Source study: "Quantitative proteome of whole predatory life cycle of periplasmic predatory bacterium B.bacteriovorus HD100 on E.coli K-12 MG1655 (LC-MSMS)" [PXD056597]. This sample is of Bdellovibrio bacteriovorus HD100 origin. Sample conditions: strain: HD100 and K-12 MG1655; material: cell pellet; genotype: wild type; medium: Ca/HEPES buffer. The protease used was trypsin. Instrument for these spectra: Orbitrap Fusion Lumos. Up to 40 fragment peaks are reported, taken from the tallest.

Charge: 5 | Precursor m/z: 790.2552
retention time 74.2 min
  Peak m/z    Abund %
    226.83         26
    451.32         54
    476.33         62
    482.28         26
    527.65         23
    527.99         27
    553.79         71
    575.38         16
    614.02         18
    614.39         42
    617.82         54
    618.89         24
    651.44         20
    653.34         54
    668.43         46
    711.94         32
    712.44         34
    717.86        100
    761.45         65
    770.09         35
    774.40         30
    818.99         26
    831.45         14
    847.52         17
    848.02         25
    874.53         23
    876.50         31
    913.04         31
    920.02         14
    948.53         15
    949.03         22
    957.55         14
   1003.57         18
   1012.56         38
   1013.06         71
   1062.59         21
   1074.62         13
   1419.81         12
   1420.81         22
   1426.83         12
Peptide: [TMTpro]-TK[TMTpro]IPTSVSVDDSGQVMIPEK[TMTpro]GDVSLK[TMTpro]
Match confidence: firm
Modified residues: a TMTpro tag on the N-terminus, a TMTpro tag on K2, a TMTpro tag on K20 and a TMTpro tag on K26 | Elemental formula: C149[13C]28H300N34[15N]8O54S | Monoisotopic mass: 3946.2443 Da | Matched intensity: 50% | Bonds covered: 15 of 25 | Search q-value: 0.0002 | Precursor neutral mass: 3946.240 Da
Interpreted peaks:
mz,ion
451.32,y1
651.44,y3
527.65,y9+++
847.52,y10++
913.04,y11++
476.33,b3++
575.38,b5++
618.89,b6++
668.43,b7++
711.94,b8++
818.99,b10++
876.50,b11++
920.02,b12++
948.53,b13++
1012.56,b14++
831.45,internal-PEK[TMTpro]GD
527.99,y9+++ isotope
712.44,b8++ isotope
848.02,y10++ isotope
949.03,b13++ isotope
1013.06,b14++ isotope